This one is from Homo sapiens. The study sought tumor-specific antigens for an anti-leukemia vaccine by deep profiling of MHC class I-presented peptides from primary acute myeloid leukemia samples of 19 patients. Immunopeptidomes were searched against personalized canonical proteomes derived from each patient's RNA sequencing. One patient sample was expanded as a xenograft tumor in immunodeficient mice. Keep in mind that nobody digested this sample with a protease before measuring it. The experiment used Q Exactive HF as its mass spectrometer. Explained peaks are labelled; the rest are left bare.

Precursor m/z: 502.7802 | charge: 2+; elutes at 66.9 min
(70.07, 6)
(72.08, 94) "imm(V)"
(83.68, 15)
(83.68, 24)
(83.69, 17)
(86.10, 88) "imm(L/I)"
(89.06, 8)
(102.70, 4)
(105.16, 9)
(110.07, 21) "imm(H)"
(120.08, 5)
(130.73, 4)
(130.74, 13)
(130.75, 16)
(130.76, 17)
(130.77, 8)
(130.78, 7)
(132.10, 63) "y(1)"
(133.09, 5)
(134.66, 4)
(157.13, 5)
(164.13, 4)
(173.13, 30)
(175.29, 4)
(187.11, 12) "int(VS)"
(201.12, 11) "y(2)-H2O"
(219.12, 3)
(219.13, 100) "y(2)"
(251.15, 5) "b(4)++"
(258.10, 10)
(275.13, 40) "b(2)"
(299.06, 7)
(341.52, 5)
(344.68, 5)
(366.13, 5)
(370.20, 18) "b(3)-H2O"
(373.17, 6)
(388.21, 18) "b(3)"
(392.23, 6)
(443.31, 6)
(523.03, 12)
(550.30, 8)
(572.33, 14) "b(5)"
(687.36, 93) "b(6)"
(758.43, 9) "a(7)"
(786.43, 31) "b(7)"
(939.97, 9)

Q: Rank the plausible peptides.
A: HHILADVSL [secure, 99%]